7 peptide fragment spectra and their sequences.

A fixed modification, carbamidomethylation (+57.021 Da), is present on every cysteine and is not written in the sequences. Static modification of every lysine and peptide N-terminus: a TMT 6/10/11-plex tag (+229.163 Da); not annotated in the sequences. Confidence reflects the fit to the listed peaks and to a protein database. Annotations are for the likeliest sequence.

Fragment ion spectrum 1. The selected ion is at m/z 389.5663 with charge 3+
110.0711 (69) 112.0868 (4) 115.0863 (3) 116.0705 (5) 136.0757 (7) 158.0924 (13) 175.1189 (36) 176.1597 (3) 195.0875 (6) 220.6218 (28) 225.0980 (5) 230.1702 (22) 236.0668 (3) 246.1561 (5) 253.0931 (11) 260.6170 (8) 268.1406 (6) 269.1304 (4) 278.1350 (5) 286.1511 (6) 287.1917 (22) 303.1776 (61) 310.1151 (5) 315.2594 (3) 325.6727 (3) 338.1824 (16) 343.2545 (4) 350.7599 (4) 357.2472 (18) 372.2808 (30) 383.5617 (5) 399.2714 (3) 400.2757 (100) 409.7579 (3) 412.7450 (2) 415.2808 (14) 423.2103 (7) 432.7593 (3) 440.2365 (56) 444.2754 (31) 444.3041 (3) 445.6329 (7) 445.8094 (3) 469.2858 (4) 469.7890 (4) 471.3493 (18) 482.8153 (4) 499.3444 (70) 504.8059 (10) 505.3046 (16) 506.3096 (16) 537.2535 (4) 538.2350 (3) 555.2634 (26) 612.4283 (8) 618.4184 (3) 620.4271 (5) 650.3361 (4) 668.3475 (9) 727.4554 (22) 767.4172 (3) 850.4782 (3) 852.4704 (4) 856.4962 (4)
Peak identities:
175.12,y1 +R
246.16,y2 +A
303.18,y3 +G
440.24,y4 +H
220.62,y4²⁺
555.26,y5 +D
278.14,y5²⁺
668.35,y6 +L
767.42,y7 +V
287.19,b1 +G
400.28,b2 +L
499.34,b3 +V
612.43,b4 +L
727.46,b5 +D
432.76,b6²⁺ +H
158.09,y1-NH3
286.15,y3-NH3
423.21,y4-NH3
537.25,y5-H2O
538.24,y5-NH3
269.13,y5-H2O²⁺
650.34,y6-H2O
325.67,y6-H2O²⁺
372.28,a2
471.35,a3
383.56,precursor-H2O³⁺
195.09,internal-HG
225.10,internal-DH-CO
253.09,internal-DH
310.12,internal-DHG
110.07,immonium H
112.09,immonium R-NH3
230.17,intact tag
Hits:
- GLVLDHGAR - confident
Molecular formula: C48[13C]4H88N15[15N]O14 | Neutral mass: 1165.677 Da

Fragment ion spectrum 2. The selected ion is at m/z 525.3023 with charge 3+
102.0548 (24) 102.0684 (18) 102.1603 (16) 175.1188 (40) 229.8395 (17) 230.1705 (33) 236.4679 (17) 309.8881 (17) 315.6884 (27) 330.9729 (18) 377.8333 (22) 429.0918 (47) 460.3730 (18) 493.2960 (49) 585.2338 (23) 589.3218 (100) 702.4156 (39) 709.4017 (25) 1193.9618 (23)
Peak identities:
175.12,y1 +R
315.69,y5²⁺
493.30,y8²⁺ +LLE
589.32,b3 +LMD
702.42,b4 +L
102.05,immonium E
230.17,intact tag
Hits:
- LMDLLEEGLRR - probable
Molecular formula: C65[13C]4H121N18[15N]O20S | Neutral mass: 1572.885 Da

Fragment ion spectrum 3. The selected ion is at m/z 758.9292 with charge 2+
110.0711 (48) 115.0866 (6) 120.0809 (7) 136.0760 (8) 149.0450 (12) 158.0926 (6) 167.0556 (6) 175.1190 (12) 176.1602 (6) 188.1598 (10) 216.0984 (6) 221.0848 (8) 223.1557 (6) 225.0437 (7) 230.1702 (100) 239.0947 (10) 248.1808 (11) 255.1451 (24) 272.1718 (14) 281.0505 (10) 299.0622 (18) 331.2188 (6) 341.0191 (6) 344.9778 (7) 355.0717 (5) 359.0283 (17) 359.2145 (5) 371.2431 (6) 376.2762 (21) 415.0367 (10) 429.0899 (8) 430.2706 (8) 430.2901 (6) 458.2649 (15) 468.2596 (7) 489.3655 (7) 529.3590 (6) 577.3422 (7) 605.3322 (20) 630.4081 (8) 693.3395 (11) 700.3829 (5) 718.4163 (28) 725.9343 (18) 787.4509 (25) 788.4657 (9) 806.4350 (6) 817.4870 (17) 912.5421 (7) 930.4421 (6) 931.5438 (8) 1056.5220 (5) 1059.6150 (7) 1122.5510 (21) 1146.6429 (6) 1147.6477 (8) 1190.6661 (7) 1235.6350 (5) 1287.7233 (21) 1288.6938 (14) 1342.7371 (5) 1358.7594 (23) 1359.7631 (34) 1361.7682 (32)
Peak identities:
175.12,y1 +R
272.17,y2 +P
371.24,y3 +V
700.38,y6 +NTN
912.54,y8 +IV
1059.62,y9 +F
458.26,b2 +PM
605.33,b3 +F
718.42,b4 +I
817.49,b5 +V
931.54,b6 +N
1342.74,b10
158.09,y1-NH3
255.15,y2-NH3
468.26,y4-NH3
430.27,a2
577.34,a3
120.08,immonium F
230.17,intact tag
Hits:
- PMFIVNTNVPR - confident
Molecular formula: C66[13C]4H114N17[15N]O17S | Neutral mass: 1515.844 Da

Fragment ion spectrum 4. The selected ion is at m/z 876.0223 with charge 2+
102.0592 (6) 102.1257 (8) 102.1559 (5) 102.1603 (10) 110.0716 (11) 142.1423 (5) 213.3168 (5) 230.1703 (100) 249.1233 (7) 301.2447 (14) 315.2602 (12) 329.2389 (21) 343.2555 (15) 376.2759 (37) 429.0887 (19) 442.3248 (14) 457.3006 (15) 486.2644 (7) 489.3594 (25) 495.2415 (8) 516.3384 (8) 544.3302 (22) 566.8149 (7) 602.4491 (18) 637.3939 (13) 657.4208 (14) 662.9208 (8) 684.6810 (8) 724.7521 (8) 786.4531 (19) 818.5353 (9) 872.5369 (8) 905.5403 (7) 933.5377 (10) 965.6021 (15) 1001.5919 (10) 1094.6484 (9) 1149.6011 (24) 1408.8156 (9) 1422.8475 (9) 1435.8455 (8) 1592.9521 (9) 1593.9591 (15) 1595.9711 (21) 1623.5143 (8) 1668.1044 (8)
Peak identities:
376.28,y1 +K
489.36,y2 +I
602.45,y3 +I
818.54,y5 +TD
965.60,y6 +F
1094.65,y7 +E
1408.82,y10 +NSI
343.26,b1 +L
457.30,b2 +N
544.33,b3 +S
657.42,b4 +I
786.45,b5 +E
933.54,b6 +F
1149.60,b8 +TD
315.26,a1
516.34,a3
905.54,a6
230.17,intact tag
Hits:
- LNSIEFTDIIK - confident
Molecular formula: C75[13C]8H137N15[15N]2O23 | Neutral mass: 1750.030 Da

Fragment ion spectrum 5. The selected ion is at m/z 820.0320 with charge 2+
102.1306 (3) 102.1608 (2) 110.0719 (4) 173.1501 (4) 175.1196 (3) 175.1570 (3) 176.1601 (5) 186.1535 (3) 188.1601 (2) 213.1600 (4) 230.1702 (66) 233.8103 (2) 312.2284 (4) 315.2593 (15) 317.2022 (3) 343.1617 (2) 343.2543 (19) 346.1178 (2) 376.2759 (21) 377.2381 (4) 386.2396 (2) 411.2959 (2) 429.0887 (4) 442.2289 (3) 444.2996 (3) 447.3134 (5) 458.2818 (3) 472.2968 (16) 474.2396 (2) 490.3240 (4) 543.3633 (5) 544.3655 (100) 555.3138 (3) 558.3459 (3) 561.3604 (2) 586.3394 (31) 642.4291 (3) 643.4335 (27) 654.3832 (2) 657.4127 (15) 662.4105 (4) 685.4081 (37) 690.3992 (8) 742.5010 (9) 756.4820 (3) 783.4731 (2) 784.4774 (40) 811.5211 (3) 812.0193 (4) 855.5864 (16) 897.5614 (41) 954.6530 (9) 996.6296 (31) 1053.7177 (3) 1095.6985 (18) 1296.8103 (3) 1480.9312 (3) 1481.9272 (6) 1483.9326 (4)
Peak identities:
376.28,y1 +K
447.31,y2 +A
544.37,y3 +P
643.43,y4 +V
742.50,y5 +V
855.59,y6 +L
954.65,y7 +V
1053.72,y8 +V
1296.81,y10 +EN
343.25,b1 +I
472.30,b2 +E
586.34,b3 +N
685.41,b4 +V
784.48,b5 +V
897.56,b6 +L
996.63,b7 +V
1095.70,b8 +V
315.26,a1
444.30,a2
558.35,a3
657.41,a4
756.48,a5
811.52,precursor-NH3²⁺
213.16,internal-VL
312.23,internal-VVL
343.16,internal-ENV
411.30,internal-VVLV
442.23,internal-ENVV
230.17,intact tag
812.02,precursor-NH3²⁺ isotope
Hits:
- IENVVLVVPAK - confident
Molecular formula: C71[13C]8H137N15[15N]2O19 | Neutral mass: 1638.049 Da

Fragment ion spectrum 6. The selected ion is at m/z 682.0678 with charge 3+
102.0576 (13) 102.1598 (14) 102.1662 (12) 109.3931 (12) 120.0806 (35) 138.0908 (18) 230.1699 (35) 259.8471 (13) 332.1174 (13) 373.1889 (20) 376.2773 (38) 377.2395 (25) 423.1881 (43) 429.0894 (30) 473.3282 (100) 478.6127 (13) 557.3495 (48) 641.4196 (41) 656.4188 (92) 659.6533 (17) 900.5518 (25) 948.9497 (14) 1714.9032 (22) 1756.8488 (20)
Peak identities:
376.28,y1 +K
473.33,y2 +P
641.42,y4 +PA
557.35,b3 +LVD
656.42,b4 +V
900.55,b6 +PF
373.19,internal-PFQ
120.08,immonium F
230.17,intact tag
Hits:
- LVDVPFQVEFPAPK - probable
Molecular formula: C93[13C]8H156N18[15N]2O24 | Neutral mass: 2043.182 Da

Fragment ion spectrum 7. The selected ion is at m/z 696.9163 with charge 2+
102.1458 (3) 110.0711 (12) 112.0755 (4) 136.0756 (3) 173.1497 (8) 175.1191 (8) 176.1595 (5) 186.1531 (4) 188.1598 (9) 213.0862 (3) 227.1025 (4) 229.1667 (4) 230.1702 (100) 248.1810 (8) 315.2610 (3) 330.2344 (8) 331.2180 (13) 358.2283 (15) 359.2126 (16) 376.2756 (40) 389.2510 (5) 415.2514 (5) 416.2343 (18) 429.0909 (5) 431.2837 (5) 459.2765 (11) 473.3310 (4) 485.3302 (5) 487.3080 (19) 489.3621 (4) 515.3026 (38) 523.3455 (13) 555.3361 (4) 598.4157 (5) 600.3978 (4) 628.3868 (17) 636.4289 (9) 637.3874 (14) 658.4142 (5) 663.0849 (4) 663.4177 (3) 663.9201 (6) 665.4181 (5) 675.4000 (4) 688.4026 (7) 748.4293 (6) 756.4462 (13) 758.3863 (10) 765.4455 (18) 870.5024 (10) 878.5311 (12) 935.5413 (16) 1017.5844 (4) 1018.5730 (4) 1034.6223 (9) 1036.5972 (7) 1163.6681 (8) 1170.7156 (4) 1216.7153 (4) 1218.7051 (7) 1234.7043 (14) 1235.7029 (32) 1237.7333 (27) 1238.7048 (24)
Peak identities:
376.28,y1 +K
523.35,y2 +F
637.39,y3 +N
765.45,y4 +Q
878.53,y5 +I
1034.62,y7 +GV
359.21,b1 +E
416.23,b2 +G
515.30,b3 +V
628.39,b4 +I
756.45,b5 +Q
1017.58,y7-NH3
331.22,a1
487.31,a3
688.40,precursor-NH3²⁺
230.17,intact tag
Hits:
- EGVIQNFK - confident
Molecular formula: C58[13C]8H107N13[15N]2O17 | Neutral mass: 1391.818 Da

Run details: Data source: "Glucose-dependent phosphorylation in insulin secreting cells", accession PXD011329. Organism(s): Rattus norvegicus. Digested with trypsin. The instrument in this experiment was LTQ Orbitrap Elite.